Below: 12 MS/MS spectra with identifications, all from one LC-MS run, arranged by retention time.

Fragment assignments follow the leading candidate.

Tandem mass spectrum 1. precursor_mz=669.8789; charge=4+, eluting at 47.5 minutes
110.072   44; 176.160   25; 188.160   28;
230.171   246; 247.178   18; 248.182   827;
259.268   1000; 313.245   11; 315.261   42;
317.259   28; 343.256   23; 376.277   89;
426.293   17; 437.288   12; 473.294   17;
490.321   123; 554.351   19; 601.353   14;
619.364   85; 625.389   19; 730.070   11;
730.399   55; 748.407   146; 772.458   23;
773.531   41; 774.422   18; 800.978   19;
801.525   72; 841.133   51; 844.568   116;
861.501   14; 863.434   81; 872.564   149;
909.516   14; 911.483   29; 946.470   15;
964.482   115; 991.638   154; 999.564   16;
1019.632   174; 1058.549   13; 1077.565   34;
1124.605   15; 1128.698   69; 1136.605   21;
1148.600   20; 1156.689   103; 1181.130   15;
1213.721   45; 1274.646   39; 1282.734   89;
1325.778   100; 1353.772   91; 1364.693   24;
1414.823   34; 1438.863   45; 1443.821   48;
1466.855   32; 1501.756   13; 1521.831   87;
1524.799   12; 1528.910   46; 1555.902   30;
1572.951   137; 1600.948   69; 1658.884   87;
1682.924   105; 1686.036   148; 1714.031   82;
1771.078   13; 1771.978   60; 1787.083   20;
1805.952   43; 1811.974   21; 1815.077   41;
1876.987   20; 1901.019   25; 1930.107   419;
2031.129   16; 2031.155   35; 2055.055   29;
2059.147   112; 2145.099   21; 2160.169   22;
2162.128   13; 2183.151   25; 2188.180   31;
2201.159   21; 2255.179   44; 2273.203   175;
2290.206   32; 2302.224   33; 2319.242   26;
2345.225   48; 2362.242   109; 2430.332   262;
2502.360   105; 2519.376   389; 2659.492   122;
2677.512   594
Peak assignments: 376.277 is y1 | 490.321 is y2 | 619.364 is y3 | 748.407 is y4 | 863.434 is y5 | 964.482 is y6 | 1077.565 is y7 | 1148.600 is y8 | 473.294 is y2-NH3 | 601.353 is y3-H2O | 730.399 is y4-H2O | 946.470 is y6-H2O | 1274.646 is y10-H2O | 110.072 is imm(H) | 230.171 is cleaved tag
Candidate: (tmt)-VK(tmt)LTQAFHGSAITDEENK(tmt) as its M+1 isotope - 0.85 or other - 0.15
Calculated mass: 2674.4899 Da
Cleavages seen: 8 of 17
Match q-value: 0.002
Species: Bacillus subtilis

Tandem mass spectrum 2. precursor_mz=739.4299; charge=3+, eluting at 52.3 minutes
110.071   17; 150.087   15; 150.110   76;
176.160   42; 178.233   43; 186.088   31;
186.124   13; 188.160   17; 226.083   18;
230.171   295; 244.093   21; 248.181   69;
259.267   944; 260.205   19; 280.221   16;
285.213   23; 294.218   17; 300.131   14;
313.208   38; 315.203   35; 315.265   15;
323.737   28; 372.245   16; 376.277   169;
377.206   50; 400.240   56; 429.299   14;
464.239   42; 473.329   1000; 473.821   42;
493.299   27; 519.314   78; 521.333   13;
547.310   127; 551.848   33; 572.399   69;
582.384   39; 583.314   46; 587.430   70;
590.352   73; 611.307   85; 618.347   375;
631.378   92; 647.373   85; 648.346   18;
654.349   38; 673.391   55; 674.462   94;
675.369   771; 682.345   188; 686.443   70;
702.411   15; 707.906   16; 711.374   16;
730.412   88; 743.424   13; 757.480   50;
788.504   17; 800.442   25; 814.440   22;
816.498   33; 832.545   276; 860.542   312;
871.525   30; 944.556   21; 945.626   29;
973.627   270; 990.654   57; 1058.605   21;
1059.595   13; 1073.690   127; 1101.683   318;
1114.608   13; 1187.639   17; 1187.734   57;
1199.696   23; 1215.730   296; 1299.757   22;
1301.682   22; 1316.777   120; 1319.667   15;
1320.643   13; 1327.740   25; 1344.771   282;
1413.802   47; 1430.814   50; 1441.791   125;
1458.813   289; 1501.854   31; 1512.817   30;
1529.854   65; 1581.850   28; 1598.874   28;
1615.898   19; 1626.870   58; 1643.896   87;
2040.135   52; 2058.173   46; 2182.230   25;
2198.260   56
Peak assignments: 376.277 is y1 | 473.329 is y2 | 572.399 is y3 | 686.443 is y4 | 757.480 is y5 | 871.525 is y6 | 1114.608 is y8 | 587.430 is b1 | 294.218 is b1++ | 674.462 is b2 | 860.542 is b3 | 973.627 is b4 | 1101.683 is b5 | 1215.730 is b6 | 1344.771 is b7 | 1458.813 is b8 | 1529.854 is b9 | 1643.896 is b10 | 1327.740 is b7-NH3 | 1441.791 is b8-NH3 | 1512.817 is b9-NH3 | 1626.870 is b10-NH3 | 832.545 is a3 | 945.626 is a4 | 1073.690 is a5 | 1187.734 is a6 | 1316.777 is a7 | 1430.814 is a8 | 1501.854 is a9 | 1615.898 is a10 | 186.088 is int(NA) | 226.083 is int(NE-H2O) | 244.093 is int(NE) | 300.131 is int(NAN) | 230.171 is cleaved tag
Candidate: (tmt)-K(tmt)SWLQNENANVPK(tmt) as its M+1 isotope - 0.99
Calculated mass: 2214.2729 Da
Cleavages seen: 12 of 12
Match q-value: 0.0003
Species: Bacillus subtilis

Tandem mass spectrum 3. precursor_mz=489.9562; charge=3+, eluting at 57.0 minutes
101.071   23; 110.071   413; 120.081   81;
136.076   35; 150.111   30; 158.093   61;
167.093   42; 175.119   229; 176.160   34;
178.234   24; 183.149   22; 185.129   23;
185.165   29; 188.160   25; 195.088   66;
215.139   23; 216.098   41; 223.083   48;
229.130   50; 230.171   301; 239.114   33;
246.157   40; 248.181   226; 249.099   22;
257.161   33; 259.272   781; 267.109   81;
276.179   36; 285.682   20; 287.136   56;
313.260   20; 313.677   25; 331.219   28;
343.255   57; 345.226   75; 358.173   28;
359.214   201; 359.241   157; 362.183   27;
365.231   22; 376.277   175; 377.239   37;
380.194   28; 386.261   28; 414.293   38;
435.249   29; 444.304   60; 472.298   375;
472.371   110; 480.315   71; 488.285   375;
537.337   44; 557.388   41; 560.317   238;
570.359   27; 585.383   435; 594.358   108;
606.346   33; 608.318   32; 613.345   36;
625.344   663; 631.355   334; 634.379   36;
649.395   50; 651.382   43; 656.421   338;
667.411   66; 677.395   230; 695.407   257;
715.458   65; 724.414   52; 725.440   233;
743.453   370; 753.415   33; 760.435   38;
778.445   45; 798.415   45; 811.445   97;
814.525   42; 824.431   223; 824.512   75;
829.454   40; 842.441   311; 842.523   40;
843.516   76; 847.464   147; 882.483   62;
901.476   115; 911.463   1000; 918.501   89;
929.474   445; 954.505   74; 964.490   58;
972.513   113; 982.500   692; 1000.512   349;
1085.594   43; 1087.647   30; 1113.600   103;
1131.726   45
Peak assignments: 175.119 is y1 | 246.157 is y2 | 359.241 is y3 | 488.285 is y4 | 625.344 is y5 | 724.414 is y6 | 811.445 is y7 | 882.483 is y8 | 359.214 is b1 | 472.298 is b2 | 585.383 is b3 | 656.421 is b4 | 743.453 is b5 | 842.523 is b6 | 158.093 is y1-NH3 | 229.130 is y2-NH3 | 608.318 is y5-NH3 | 725.440 is b5-H2O | 824.512 is b6-H2O | 331.219 is a1 | 444.304 is a2 | 557.388 is a3 | 715.458 is a5 | 814.525 is a6 | 362.183 is int(HEI-H2O) | 380.194 is int(HEI) | 110.071 is imm(H) | 230.171 is cleaved tag
Candidate: (tmt)-ELLASVHEIAR as its M+1 isotope - 0.99
Calculated mass: 1465.8456 Da
Cleavages seen: 10 of 10
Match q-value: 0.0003
Species: Bacillus subtilis

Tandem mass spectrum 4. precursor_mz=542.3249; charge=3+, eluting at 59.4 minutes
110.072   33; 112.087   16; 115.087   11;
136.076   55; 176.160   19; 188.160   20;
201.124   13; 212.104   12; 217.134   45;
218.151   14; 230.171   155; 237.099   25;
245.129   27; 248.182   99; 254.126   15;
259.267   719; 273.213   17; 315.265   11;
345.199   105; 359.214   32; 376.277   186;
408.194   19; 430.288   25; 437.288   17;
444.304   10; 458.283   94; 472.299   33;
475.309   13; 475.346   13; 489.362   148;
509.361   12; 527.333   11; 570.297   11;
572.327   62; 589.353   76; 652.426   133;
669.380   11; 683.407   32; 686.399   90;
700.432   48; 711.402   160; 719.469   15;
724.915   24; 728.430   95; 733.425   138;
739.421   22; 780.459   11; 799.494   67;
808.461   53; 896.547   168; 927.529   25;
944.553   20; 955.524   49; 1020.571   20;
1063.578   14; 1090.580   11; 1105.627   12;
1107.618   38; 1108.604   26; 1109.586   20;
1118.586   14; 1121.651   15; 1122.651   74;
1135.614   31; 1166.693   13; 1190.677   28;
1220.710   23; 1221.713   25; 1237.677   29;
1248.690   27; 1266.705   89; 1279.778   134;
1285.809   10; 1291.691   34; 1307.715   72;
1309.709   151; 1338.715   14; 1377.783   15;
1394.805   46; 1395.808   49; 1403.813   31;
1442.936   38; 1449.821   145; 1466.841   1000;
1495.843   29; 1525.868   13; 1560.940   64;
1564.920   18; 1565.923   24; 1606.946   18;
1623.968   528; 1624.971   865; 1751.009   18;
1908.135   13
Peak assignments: 376.277 is y1 | 489.362 is y2 | 652.426 is y3 | 799.494 is y4 | 896.547 is y5 | 1166.693 is y7 | 1279.778 is y8 | 345.199 is b1 | 458.283 is b2 | 572.327 is b3 | 728.430 is b4 | 1135.614 is b7 | 1248.690 is b8 | 711.402 is b4-NH3 | 808.461 is b5-NH3 | 955.524 is b6-NH3 | 1118.586 is b7-NH3 | 430.288 is a2 | 700.432 is a4 | 1107.618 is a7 | 1220.710 is a8 | 1623.968 is parent | 408.194 is int(PFY) | 112.087 is imm(R-NH3) | 136.076 is imm(Y) | 230.171 is cleaved tag | 1221.713 is a8 isotope | 1624.971 is parent isotope
Candidate: (tmt)-DLNRPFYLK(tmt) as its M+1 isotope - 0.99
Calculated mass: 1622.9550 Da
Cleavages seen: 8 of 8
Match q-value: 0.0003
Species: Bacillus subtilis

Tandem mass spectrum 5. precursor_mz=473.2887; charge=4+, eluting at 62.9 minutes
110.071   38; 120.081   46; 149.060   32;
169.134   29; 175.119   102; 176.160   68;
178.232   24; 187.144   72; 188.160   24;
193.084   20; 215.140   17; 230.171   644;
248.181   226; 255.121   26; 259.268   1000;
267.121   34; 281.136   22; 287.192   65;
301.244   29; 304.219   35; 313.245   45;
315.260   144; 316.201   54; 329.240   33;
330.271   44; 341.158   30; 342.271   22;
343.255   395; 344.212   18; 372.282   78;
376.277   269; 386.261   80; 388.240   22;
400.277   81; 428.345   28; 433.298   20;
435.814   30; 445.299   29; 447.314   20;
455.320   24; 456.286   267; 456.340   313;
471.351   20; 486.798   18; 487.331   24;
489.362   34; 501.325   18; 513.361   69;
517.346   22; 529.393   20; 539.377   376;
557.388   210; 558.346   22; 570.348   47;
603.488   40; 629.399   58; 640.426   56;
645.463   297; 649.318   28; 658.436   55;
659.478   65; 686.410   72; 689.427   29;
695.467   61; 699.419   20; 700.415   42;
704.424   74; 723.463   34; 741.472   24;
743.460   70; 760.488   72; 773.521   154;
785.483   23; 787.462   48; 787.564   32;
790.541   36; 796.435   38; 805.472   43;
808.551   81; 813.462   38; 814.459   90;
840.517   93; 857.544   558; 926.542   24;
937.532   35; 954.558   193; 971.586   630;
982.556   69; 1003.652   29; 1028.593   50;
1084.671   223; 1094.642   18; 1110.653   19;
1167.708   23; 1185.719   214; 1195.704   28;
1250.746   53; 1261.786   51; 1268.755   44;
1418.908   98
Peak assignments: 175.119 is y1 | 645.463 is y3 | 760.488 is y4 | 857.544 is y5 | 971.586 is y6 | 1084.671 is y7 | 1185.719 is y8 | 343.255 is b1 | 456.340 is b2 | 557.388 is b3 | 704.424 is b4 | 805.472 is b5 | 743.460 is y4-NH3 | 840.517 is y5-NH3 | 954.558 is y6-NH3 | 1167.708 is y8-H2O | 1268.755 is y9-CH4SO | 539.377 is b3-H2O | 640.426 is b4-CH4SO | 686.410 is b4-H2O | 741.472 is b5-CH4SO | 787.462 is b5-H2O | 315.260 is a1 | 428.345 is a2 | 529.393 is a3 | 187.144 is int(LT-CO) | 215.140 is int(LT) | 471.351 is int(K(tmt)I) | 570.348 is int(PDK(tmt)) | 230.171 is cleaved tag
Candidate: (tmt)-ILTM(ox)TINPDK(tmt)IR as its M+1 isotope - 0.99
Calculated mass: 1888.1221 Da
Cleavages seen: 10 of 11
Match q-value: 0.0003
Species: Bacillus subtilis

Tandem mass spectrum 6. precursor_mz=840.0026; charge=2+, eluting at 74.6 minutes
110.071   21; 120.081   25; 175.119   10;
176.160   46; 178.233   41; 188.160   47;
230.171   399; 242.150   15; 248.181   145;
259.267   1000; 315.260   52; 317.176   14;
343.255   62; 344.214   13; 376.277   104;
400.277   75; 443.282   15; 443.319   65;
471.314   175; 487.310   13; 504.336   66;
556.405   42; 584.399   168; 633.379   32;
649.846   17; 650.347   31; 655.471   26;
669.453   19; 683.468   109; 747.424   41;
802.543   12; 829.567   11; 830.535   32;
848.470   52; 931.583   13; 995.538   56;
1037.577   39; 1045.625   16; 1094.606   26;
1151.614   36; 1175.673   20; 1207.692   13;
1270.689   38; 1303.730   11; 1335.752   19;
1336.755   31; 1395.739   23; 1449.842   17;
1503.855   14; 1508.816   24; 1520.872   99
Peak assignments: 376.277 is y1 | 504.336 is y2 | 633.379 is y3 | 747.424 is y4 | 848.470 is y5 | 995.538 is y6 | 1094.606 is y7 | 1207.692 is y8 | 1335.752 is y10 | 343.255 is b1 | 400.277 is b2 | 471.314 is b3 | 584.399 is b4 | 683.468 is b5 | 830.535 is b6 | 931.583 is b7 | 1045.625 is b8 | 487.310 is y2-NH3 | 315.260 is a1 | 443.319 is a3 | 556.405 is a4 | 655.471 is a5 | 802.543 is a6 | 242.150 is int(GAL) | 120.081 is imm(F) | 230.171 is cleaved tag | 1336.755 is y10 isotope
Candidate: (tmt)-LGALVFTNEQK(tmt) as its M+1 isotope - 0.99
Calculated mass: 1676.9867 Da
Cleavages seen: 10 of 10
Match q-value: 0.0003
Species: Bacillus subtilis

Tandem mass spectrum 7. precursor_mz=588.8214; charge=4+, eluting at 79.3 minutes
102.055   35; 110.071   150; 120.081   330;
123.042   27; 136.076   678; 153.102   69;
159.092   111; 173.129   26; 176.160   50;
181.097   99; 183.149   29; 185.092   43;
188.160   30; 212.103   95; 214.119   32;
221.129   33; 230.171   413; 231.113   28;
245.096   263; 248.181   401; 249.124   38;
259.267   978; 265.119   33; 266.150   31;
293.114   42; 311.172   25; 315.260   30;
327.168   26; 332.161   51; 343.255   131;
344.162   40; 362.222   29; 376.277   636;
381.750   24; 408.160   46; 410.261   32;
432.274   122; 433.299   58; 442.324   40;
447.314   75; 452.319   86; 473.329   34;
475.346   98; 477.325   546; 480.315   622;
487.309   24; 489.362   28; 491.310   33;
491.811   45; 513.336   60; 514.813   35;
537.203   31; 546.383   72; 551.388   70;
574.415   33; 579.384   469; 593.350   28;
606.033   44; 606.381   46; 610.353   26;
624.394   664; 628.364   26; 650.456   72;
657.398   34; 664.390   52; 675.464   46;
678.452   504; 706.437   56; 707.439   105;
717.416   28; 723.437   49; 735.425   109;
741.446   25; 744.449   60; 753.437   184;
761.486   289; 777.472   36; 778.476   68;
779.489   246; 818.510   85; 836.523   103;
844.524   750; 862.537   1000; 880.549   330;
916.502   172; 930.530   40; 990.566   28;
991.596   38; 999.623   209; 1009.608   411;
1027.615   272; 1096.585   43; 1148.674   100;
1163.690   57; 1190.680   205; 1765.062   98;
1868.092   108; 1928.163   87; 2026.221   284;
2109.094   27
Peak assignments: 376.277 is y1 | 477.325 is y2 | 624.394 is y3 | 753.437 is y4 | 916.502 is y5 | 343.255 is b1 | 480.315 is b2 | 579.384 is b3 | 678.452 is b4 | 880.549 is b6 | 1027.615 is b7 | 1190.680 is b8 | 606.381 is y3-H2O | 735.425 is y4-H2O | 1096.585 is y7-CH4SO | 761.486 is b5-H2O | 862.537 is b6-H2O | 1009.608 is b7-H2O | 315.260 is a1 | 452.319 is a2 | 551.388 is a3 | 650.456 is a4 | 999.623 is a7 | 221.129 is int(TF-CO) | 231.113 is int(TF-H2O) | 245.096 is int(PM(ox)) | 249.124 is int(TF) | 265.119 is int(YE-CO) | 293.114 is int(YE) | 408.160 is int(YPM(ox)) | 537.203 is int(PM(ox)YE) | 102.055 is imm(E) | 110.071 is imm(H) | 120.081 is imm(F) | 136.076 is imm(Y) | 230.171 is cleaved tag
Candidate: (tmt)-LHVVTTFYPM(ox)YEFTK(tmt) as its M+2 isotope - 0.98
Calculated mass: 2349.2485 Da
Cleavages seen: 12 of 14
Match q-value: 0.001
Species: Bacillus subtilis

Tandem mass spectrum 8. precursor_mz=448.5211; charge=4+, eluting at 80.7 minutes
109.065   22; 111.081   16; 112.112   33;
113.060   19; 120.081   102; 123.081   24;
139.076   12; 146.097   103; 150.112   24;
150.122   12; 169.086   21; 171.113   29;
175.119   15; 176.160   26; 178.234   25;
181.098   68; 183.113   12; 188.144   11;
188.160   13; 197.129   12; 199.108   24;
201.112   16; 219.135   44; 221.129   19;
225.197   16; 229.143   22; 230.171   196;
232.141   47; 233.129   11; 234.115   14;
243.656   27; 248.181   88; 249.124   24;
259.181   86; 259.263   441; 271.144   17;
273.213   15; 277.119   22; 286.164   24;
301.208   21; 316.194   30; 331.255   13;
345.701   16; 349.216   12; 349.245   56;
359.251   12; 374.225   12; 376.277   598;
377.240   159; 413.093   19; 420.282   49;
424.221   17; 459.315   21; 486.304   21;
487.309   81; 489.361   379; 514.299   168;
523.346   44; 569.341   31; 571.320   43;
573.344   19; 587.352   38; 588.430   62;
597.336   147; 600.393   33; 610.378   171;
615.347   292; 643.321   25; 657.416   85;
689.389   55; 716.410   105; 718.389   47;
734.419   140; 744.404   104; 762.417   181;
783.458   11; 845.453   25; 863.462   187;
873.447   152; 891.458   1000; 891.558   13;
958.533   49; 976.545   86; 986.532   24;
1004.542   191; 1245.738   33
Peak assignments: 376.277 is y1 | 489.361 is y2 | 588.430 is y3 | 377.240 is b1 | 514.299 is b2 | 615.347 is b3 | 762.417 is b4 | 891.458 is b5 | 1004.542 is b6 | 359.251 is y1-NH3 | 597.336 is b3-H2O | 744.404 is b4-H2O | 873.447 is b5-H2O | 986.532 is b6-H2O | 349.245 is a1 | 486.304 is a2 | 587.352 is a3 | 734.419 is a4 | 863.462 is a5 | 976.545 is a6 | 171.113 is int(PT-CO) | 181.098 is int(PT-H2O) | 199.108 is int(PT) | 221.129 is int(TF-CO) | 249.124 is int(TF) | 277.119 is int(FE) | 120.081 is imm(F) | 230.171 is cleaved tag
Candidate: (tmt)-FHTFEIPTVIK(tmt) as its M+1 isotope - 0.99
Calculated mass: 1789.0544 Da
Cleavages seen: 9 of 10
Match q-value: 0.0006
Species: Bacillus subtilis

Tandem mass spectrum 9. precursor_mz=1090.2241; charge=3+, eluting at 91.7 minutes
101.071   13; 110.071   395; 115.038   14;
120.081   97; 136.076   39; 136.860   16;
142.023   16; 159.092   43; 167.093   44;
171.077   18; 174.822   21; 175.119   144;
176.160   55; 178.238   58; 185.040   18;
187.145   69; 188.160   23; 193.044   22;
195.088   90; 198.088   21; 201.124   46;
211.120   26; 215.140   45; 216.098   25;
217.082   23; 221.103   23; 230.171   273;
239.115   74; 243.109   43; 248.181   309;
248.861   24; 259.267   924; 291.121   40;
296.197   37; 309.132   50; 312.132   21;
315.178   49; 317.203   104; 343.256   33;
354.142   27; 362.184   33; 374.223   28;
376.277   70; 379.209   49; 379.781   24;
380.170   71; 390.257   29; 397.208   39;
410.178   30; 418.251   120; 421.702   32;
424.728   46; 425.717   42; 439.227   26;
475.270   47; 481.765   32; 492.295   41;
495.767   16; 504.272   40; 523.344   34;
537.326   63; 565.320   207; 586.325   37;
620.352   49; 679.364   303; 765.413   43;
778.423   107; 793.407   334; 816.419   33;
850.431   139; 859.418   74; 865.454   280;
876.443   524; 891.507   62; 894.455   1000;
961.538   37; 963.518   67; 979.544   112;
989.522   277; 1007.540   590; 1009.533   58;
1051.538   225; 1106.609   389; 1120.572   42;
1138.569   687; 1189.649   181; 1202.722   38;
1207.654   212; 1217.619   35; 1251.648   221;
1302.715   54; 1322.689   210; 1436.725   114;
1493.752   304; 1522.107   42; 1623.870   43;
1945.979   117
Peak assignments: 175.119 is y1 | 379.209 is y3 | 492.295 is y4 | 620.352 is y6 | 778.423 is y8 | 865.454 is y9 | 1051.538 is y10 | 1138.569 is y11 | 1251.648 is y12 | 1322.689 is y13 | 1436.725 is y14 | 1493.752 is y15 | 317.203 is b1 | 418.251 is b2 | 565.320 is b3 | 679.364 is b4 | 793.407 is b5 | 894.455 is b6 | 1007.540 is b7 | 1106.609 is b8 | 1207.654 is b9 | 1945.979 is b16 | 362.184 is y3-NH3 | 475.270 is y4-NH3 | 876.443 is b6-H2O | 989.522 is b7-H2O | 1189.649 is b9-H2O | 390.257 is a2 | 537.326 is a3 | 765.413 is a5 | 979.544 is a7 | 167.093 is int(HG-CO) | 187.145 is int(TI-CO) | 195.088 is int(HG) | 198.088 is int(NT-H2O) | 201.124 is int(VT) | 211.120 is int(TH-CO) | 215.140 is int(TI) | 216.098 is int(NT) | 217.082 is int(TD) | 221.103 is int(TH-H2O) | 239.115 is int(TH) | 243.109 is int(GNA) | 309.132 is int(HGN) | 354.142 is int(DTH) | 380.170 is int(HGNA) | 410.178 is int(THGN) | 110.071 is imm(H) | 120.081 is imm(F) | 159.092 is imm(W) | 230.171 is cleaved tag
Candidate: (tmt)-STFNNTIVTITDTHGNAISWSSAGALGFR as its M+1 isotope - 0.99
Calculated mass: 3266.6523 Da
Cleavages seen: 21 of 28
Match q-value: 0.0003
Species: Bacillus subtilis

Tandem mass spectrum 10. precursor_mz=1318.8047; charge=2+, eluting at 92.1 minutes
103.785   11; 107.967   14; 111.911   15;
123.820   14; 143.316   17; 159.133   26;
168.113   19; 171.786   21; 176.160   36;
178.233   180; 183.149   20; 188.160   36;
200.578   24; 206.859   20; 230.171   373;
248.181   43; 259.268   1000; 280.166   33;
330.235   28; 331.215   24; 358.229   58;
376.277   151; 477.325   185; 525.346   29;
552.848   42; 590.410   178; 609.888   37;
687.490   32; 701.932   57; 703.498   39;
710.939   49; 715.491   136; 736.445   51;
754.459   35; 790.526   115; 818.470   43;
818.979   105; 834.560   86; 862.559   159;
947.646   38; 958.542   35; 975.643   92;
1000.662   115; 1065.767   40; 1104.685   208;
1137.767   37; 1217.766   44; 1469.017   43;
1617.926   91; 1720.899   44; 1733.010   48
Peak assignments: 376.277 is y1 | 477.325 is y2 | 590.410 is y3 | 703.498 is y4 | 790.526 is y5 | 1000.662 is y7 | 358.229 is b1 | 715.491 is b2 | 862.559 is b3 | 975.643 is b4 | 1104.685 is b5 | 1217.766 is b6 | 818.470 is b10++ | 1733.010 is b11 | 1617.926 is b10-H2O | 958.542 is b13-NH3++ | 330.235 is a1 | 687.490 is a2 | 834.560 is a3 | 947.646 is a4 | 230.171 is cleaved tag | 818.979 is b10++ isotope
Candidate: (tmt)-QK(tmt)FIELTTSEPISILTK(tmt) as its M+1 isotope - 0.99
Calculated mass: 2634.5816 Da
Cleavages seen: 13 of 16
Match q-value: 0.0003
Species: Bacillus subtilis

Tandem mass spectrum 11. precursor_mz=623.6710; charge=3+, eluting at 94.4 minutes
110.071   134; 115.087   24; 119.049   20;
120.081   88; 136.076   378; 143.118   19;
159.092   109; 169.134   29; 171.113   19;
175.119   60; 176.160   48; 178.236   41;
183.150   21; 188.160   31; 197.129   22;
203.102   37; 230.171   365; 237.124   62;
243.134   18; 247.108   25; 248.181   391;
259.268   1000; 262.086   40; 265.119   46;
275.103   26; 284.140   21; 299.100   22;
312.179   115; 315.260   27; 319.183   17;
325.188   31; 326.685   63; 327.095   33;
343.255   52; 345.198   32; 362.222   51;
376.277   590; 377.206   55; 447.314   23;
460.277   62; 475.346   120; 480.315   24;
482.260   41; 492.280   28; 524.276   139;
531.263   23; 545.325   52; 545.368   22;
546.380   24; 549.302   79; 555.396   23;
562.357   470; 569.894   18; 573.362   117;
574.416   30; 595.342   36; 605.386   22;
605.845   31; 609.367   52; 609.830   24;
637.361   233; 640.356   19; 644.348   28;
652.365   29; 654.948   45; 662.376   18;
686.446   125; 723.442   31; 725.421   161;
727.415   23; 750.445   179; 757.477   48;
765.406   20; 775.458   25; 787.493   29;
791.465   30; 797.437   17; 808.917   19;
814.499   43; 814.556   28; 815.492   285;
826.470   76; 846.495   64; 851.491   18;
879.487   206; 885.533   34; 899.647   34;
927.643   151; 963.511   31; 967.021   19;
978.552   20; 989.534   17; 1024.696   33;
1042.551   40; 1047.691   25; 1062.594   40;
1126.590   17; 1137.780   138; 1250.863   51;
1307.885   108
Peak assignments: 376.277 is y1 | 562.357 is y2 | 725.421 is y3 | 826.470 is y4 | 989.534 is y5 | 377.206 is b1 | 524.276 is b2 | 637.361 is b3 | 750.445 is b4 | 879.487 is b5 | 1042.551 is b6 | 545.325 is y2-NH3 | 460.277 is b2-CH4SO | 573.362 is b3-CH4SO | 686.446 is b4-CH4SO | 815.492 is b5-CH4SO | 978.552 is b6-CH4SO | 609.367 is a3 | 851.491 is a5 | 120.081 is imm(F) | 136.076 is imm(Y) | 159.092 is imm(W) | 230.171 is cleaved tag
Candidate: (tmt)-M(ox)FLLEYTYWK(tmt) as its M+1 isotope - 0.99
Calculated mass: 1866.9996 Da
Cleavages seen: 9 of 9
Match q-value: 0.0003
Species: Bacillus subtilis

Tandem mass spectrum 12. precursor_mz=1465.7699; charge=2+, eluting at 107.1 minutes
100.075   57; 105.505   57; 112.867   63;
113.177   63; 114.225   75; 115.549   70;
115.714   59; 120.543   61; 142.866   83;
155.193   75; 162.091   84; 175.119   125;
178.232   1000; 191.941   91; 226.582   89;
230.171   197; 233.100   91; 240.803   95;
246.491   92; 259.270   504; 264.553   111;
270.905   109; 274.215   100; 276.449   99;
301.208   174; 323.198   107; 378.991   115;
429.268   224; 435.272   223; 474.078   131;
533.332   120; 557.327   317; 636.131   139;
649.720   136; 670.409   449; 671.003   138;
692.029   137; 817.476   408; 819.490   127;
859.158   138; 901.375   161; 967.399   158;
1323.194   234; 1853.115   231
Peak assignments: 175.119 is y1 | 435.272 is y3 | 301.208 is b1 | 429.268 is b2 | 557.327 is b4 | 670.409 is b5 | 817.476 is b6 | 230.171 is cleaved tag
Candidate: (tmt)-AQAGLFLAMQYPSEISGVTNADFLR as its M+2 isotope - 0.85 or other - 0.15
Calculated mass: 2927.5054 Da
Cleavages seen: 7 of 24
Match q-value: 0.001
Species: Bacillus subtilis

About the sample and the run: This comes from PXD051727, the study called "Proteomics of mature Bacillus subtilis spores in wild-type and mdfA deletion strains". Sample organism: Bacillus subtilis PY79. Conditions of this sample: strain: PY79; material: mature spores; extract: high pH reversed-phase peptide fraction; fraction: 7. Protease for the digest: trypsin. Instrument used: Orbitrap Fusion.